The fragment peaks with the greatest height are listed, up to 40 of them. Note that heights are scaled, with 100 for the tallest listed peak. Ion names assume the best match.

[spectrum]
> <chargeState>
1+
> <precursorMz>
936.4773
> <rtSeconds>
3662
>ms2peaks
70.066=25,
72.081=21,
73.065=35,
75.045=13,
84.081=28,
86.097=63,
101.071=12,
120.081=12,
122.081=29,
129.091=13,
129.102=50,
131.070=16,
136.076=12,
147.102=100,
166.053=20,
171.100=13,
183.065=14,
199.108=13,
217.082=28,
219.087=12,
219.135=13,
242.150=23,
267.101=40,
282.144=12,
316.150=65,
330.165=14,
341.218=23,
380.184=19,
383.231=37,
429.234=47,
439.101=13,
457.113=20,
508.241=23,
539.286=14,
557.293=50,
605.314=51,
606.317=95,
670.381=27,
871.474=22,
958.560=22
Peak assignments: 166.05 y1 +M[Oxidation], 267.10 y2 +T, 380.18 y3 +I, 508.24 y4 +Q, 217.08 b2 +SE, 316.15 b3 +V, 429.23 b4 +L, 557.29 b5 +Q, 670.38 b6 +I, 539.29 b5-H2O, 341.22 internal-VLQ, 72.08 V immonium, 86.10 L/I immonium, 101.07 Q immonium
Proposed sequence: SEVLQITM[Oxidation]
How sure: 0.85
Competing matches: n/a
Modified residues: oxidation on M8
Error: +7.1 ppm
Explained intensity: 39%
Cleavages seen: 6 of 7
Observed mass: 935.470 Da
Stretches of unproven order: S1-E2

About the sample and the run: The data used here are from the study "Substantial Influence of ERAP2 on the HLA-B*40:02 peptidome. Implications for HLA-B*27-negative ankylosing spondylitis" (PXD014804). Biological source: Homo sapiens. HLA class I peptides immunopurified from 1x10^9 cells with W6/32 antibody, eluted with 1% TFA, 5 kDa filtered; Reprosil C18-Aqua capillary column, 180 min 7-40% acetonitrile gradient, Q Exactive Plus data-dependent MS/MS. Conditions of this sample: strain: HMy2.C1R transfected with HLA-B*40:02; material: B lymphoblastoid cells; extract: HLA class I-bound peptides (W6/32 immunoaffinity, acid elution). Proteolytic digestion was not part of the sample preparation. Fragmentation = HCD.